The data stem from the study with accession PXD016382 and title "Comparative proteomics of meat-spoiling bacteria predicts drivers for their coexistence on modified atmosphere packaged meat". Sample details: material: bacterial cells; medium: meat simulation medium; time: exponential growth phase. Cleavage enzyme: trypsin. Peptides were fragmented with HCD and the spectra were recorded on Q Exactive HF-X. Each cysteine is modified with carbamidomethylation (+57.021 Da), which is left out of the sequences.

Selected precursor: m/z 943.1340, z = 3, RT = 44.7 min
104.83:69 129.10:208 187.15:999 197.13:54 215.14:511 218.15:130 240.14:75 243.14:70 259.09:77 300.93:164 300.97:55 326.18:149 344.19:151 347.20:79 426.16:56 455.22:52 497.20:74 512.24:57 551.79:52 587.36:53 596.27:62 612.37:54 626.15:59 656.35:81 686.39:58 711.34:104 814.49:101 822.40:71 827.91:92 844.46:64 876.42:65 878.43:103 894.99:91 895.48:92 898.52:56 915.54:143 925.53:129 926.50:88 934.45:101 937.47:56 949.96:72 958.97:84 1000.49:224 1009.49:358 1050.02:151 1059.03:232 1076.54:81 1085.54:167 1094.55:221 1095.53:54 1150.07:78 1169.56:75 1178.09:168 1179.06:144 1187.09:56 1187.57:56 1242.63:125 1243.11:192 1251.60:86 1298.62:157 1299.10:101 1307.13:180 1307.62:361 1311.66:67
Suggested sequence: TLEEGQAVTFD[-18.0106]VEDGNRGPQAANVEKA 0.25
Fragment matches: 187.15 a2, 197.13 b2-H2O, 215.14 b2, 218.15 y2, 243.14 internal LE, 259.09 internal EE, 326.18 b3-H2O, 344.19 b3, 347.20 y3, 455.22 b4-H2O, 512.24 b5-H2O, 656.35 y13²⁺, 711.34 b7-H2O, 827.91 y16²⁺, 876.42 y17²⁺, 937.47 p-NH3³⁺, 949.96 y18²⁺, 1000.49 y19²⁺, 1050.02 y20²⁺, 1076.54 b10, 1085.54 y21²⁺, 1169.56 y23-NH3²⁺, 1178.09 y23²⁺, 1242.63 y24²⁺, 1298.62 y25-NH3²⁺, 1307.13 y25²⁺, 1307.62 y25²⁺+i, 1311.66 y13